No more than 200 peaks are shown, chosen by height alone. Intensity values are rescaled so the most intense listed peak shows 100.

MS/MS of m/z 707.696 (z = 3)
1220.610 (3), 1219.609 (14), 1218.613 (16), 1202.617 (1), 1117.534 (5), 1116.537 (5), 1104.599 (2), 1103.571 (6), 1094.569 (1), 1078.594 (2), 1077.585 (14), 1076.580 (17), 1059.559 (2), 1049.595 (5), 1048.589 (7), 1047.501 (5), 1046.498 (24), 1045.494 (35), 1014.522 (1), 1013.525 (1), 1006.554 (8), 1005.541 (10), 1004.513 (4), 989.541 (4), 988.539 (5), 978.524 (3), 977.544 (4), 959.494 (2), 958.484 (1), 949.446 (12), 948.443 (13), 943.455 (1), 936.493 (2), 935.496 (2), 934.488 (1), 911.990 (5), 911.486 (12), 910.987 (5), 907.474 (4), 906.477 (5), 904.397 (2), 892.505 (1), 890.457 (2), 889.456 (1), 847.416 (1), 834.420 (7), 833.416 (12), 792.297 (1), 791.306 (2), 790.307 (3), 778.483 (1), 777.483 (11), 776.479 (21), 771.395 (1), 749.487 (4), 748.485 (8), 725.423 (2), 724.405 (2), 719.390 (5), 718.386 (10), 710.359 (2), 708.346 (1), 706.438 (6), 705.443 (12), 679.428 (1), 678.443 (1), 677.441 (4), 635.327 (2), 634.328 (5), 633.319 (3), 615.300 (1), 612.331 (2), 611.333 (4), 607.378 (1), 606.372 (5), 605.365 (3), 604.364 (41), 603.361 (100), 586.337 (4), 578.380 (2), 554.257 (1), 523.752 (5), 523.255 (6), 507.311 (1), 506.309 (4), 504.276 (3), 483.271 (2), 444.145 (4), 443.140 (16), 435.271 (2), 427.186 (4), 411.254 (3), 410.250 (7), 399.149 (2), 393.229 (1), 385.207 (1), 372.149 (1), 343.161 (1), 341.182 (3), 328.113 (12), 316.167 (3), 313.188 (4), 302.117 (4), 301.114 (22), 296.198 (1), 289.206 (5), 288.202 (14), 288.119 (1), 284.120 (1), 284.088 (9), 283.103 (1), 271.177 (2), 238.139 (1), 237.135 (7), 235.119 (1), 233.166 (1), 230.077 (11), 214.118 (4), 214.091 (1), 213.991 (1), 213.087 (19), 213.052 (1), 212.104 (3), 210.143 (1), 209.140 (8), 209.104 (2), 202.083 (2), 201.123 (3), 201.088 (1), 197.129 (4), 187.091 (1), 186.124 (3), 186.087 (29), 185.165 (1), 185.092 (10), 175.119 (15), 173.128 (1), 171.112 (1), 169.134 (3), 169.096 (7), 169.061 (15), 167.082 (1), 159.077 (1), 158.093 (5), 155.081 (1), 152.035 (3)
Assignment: ANDPGVRPVVAPDDDPAFLR (99%)
Modified residues: none | Calculated mass: 2120.0651 Da | Bond coverage: 15 of 19 | Precursor neutral mass: 2120.066 Da | Residues whose order the peaks leave open: A1-N2, P4-V6, P8-V9
Interpreted peaks: 155.081 = internal-PG | 158.093 = a2 | 169.061 = b2-NH3 | 169.096 = internal-AP | 169.134 = internal-PV-CO | 171.112 = internal-VA | 175.119 = y1 | 185.092 = internal-DP-CO | 186.087 = b2 | 187.091 = b2 iso1 | 197.129 = internal-PV | 202.083 = internal-ND-CO | 213.087 = internal-DP | 214.091 = internal-DP iso1 | 230.077 = internal-ND | 271.177 = y2-NH3 | 283.103 = b3-H2O | 284.088 = b3-NH3 | 288.202 = y2 | 289.206 = y2 iso1 | 296.198 = internal-PVV | 301.114 = b3 | 302.117 = b3 iso1 | 316.167 = internal-PAF | 328.113 = internal-PDD | 399.149 = internal-APDD | 410.250 = internal-PGVR | 411.254 = internal-PGVR iso1 | 435.271 = y3 | 443.140 = internal-PDDD | 444.145 = internal-PDDD iso1 | 506.309 = y4 | 507.311 = y4 iso1 | 523.255 = y9(2+) | 523.752 = y9(2+) iso1 | 554.257 = b6 | 586.337 = y5-NH3 | 603.361 = y5 | 604.364 = y5 iso1 | 605.365 = y5 iso2 | 606.372 = internal-PGVRPV | 607.378 = internal-PGVRPV iso1 | 710.359 = b7 | 718.386 = y6 | 719.390 = y6 iso1 | 833.416 = y7 | 834.420 = y7 iso1 | 889.456 = b9-NH3 | 890.457 = b9-NH3 iso1 | 906.477 = b9 | 907.474 = b9 iso1 | 910.987 = y17(2+) | 948.443 = y8 | 949.446 = y8 iso1 | 959.494 = y18-H2O(2+) | 1005.541 = b10 | 1045.494 = y9 | 1046.498 = y9 iso1 | 1047.501 = y9 iso2 | 1048.589 = a11 | 1049.595 = a11 iso1 | 1059.559 = b11-NH3 | 1076.580 = b11 | 1077.585 = b11 iso1 | 1078.594 = b11 iso2 | 1116.537 = y10 | 1117.534 = y10 iso1

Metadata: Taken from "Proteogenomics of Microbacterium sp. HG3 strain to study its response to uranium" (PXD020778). The origin of the sample is Microbacterium sp. Sample details: strain: HG3. Digestion enzyme: trypsin. Instrument = Q Exactive HF.